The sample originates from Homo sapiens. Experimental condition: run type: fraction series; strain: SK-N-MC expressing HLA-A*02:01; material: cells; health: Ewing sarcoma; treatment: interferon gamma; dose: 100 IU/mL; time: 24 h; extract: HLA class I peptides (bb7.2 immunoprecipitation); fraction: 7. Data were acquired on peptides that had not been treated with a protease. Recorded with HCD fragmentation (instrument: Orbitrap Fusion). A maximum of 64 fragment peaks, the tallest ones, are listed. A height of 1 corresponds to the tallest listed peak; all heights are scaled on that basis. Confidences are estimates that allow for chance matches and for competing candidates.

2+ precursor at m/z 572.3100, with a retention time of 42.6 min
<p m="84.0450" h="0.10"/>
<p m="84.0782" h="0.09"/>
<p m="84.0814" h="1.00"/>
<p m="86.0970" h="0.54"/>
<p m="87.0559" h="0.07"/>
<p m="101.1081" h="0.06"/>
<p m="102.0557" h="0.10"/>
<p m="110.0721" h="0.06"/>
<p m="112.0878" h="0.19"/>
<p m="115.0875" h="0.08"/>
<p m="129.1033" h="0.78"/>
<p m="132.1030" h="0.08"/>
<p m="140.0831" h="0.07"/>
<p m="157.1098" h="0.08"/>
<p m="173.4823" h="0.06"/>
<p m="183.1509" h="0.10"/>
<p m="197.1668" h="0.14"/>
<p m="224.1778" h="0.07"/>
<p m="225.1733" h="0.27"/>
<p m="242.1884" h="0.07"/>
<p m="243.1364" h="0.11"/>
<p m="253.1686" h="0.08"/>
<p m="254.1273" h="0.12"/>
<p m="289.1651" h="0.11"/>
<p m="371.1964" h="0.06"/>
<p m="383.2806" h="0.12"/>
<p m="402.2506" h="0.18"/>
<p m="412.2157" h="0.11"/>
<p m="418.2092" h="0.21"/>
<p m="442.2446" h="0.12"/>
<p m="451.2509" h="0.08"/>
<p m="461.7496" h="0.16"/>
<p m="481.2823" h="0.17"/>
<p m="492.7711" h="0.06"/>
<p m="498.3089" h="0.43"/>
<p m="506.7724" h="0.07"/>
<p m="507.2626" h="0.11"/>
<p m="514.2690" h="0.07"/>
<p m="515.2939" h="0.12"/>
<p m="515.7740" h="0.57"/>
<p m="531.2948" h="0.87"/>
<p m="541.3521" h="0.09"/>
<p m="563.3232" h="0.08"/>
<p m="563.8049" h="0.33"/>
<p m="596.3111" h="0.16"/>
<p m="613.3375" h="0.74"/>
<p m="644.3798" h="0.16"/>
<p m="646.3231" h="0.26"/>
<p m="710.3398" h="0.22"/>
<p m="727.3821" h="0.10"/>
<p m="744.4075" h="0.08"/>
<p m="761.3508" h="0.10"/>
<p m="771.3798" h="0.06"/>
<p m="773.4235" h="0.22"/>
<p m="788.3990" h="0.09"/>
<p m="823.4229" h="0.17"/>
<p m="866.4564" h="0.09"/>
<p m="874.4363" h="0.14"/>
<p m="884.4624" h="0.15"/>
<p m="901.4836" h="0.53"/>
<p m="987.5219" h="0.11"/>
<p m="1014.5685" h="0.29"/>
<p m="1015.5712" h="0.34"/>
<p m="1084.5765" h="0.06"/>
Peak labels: 132.1030 is y1; 531.2948 is y4; 646.3231 is y5; 761.3508 is y6; 874.4363 is y7; 987.5219 is y8; 383.2806 is b3; 498.3089 is b4; 613.3375 is b5; 727.3821 is b6; 442.2446 is b7++; 506.7724 is b8++; 243.1364 is y2-H2O; 514.2690 is y4-NH3; 253.1686 is b2-NH3; 481.2823 is b4-NH3; 596.3111 is b5-NH3; 866.4564 is b7-NH3; 563.8049 is precursor-NH3++; 84.0450 is imm(E-H2O); 86.0970 is imm(L/I); 87.0559 is imm(N); 102.0557 is imm(E); 112.0878 is imm(R-NH3)
Possible sequences:
1. RLLDDNREL	0.99
Theoretical neutral mass: 1142.6044 Da
Error: +0.9 ppm
Intensity explained: 41%
Source protein: Midasin (MDN1, Q9NU22)
Precursor neutral mass: 1142.605 Da
Order not shown by the fragments: none
Likely also present: KLQELENRL (2+), giving 242.1884 is b2; 402.2506 is y3; 644.3798 is y5; 773.4235 is y6; 901.4836 is y7; 1014.5685 is y8